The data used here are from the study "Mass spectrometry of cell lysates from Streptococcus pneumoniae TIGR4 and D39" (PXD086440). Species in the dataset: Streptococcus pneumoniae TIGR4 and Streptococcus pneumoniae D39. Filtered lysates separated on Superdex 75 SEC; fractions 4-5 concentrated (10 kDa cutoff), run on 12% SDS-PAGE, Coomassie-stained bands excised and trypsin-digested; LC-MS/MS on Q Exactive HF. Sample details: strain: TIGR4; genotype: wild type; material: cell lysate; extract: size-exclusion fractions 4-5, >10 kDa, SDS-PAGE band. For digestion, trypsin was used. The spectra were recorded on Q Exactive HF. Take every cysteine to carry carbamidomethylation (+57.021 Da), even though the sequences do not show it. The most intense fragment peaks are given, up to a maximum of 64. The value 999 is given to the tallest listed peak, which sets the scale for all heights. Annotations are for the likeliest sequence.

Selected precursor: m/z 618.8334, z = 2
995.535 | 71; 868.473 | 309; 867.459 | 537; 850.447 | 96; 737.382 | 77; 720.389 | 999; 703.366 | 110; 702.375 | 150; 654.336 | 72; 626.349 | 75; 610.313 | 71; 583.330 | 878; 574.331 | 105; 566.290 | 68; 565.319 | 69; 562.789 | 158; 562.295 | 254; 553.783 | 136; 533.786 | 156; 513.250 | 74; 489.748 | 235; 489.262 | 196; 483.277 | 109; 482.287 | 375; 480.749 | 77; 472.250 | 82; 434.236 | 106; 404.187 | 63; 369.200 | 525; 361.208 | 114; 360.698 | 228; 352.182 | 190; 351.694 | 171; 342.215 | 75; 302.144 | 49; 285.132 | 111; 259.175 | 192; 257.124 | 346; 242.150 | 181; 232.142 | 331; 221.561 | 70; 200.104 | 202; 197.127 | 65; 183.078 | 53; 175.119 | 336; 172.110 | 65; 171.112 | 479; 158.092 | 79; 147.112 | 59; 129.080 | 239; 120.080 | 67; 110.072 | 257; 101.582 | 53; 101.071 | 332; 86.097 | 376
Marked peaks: y1 175.119; y2 232.142; y3 369.200; y4 482.287; y5 583.330; y6 720.389; y6++ 360.698; y7 867.459; y7++ 434.236; y8 995.535; y9++ 533.786; y10++ 562.295; b2 171.112; b3 242.150; b6 654.336; b8 868.473; y1-NH3 158.092; y5-H2O 565.319; y6-H2O 702.375; y6-NH3 703.366; y6-H2O++ 351.694; y6-NH3++ 352.182; y8-H2O++ 489.262; y8-NH3++ 489.748; y10-NH3++ 553.783; b7-H2O 737.382; b8-H2O 850.447; precursor-NH3++ 610.313; internal AQ-CO 172.110; internal AQ 200.104; internal GAQ 257.124; internal FH 285.132; immonium L/I 86.097; immonium Q 101.071; immonium H 110.072; immonium F 120.080
Likeliest peptide: IGAQFHTIHGR
Confidence: secure, 99%
Modified residues: none; Formula: C55H85N19O14; Mass error: -0.1 ppm; Matched intensity: 84%; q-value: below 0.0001; Protein: Aldehyde-alcohol dehydrogenase (adhE, A0A0H2ZM56); Residues: 742-752; Precursor neutral mass: 1235.652 Da; Residues whose order the peaks leave open: none